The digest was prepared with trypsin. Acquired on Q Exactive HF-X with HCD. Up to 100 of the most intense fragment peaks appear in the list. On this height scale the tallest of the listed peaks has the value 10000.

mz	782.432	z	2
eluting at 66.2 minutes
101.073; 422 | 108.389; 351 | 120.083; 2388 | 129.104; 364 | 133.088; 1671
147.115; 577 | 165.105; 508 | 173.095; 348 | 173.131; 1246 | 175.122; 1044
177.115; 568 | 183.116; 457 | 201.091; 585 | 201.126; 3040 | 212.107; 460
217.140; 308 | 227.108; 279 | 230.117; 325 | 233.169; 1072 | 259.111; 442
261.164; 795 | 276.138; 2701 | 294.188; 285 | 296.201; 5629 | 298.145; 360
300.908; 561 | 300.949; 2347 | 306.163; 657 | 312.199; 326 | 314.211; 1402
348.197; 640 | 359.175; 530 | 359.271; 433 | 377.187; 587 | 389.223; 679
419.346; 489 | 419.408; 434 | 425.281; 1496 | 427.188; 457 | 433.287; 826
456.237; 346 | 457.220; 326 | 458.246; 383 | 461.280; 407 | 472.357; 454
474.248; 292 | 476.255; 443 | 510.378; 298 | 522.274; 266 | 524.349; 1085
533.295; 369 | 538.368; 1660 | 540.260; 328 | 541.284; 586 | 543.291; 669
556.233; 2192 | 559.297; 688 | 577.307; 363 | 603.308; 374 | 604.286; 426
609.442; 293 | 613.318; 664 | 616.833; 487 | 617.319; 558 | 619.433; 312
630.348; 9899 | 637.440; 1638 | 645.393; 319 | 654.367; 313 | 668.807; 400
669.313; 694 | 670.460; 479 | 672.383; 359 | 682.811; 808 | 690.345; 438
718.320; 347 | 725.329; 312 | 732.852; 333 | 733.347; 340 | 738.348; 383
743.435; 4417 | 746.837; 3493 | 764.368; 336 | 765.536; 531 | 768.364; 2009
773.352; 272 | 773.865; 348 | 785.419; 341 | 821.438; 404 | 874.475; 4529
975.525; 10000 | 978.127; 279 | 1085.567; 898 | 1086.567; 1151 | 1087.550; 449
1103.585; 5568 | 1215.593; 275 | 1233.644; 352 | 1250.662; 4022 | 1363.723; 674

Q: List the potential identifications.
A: ISIFQTMLPNLMR (0.99)

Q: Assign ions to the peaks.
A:
- 175.12: y1
- 306.16: y2
- 533.30: y4
- 630.35: y5
- 743.44: y6
- 874.48: y7
- 975.53: y8
- 1103.59: y9
- 1250.66: y10
- 201.13: b2
- 314.21: b3
- 461.28: b4
- 821.44: b7
- 613.32: y5-NH3
- 1085.57: y9-H2O
- 1086.57: y9-NH3
- 543.29: y9-H2O++
- 617.32: y10-NH3++
- 183.12: b2-H2O
- 296.20: b3-H2O
- 672.38: b6-H2O
- 173.13: a2
- 433.29: a4
- 212.11: internal-PN
- 230.12: internal-QT
- 233.17: internal-IF-CO
- 261.16: internal-IF
- 276.14: internal-FQ
- 348.20: internal-SIF
- 359.18: internal-FQT-H2O
- 377.19: internal-FQT
- 389.22: internal-IFQ
- 456.24: internal-MLPN
- 474.25: internal-QTML
- 476.26: internal-SIFQ
- 101.07: imm(Q)
- 120.08: imm(F)

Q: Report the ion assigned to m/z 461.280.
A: The ion b4 gives the peak at m/z 461.280; it corresponds to the first 4 residues (ISIF), charge 1+.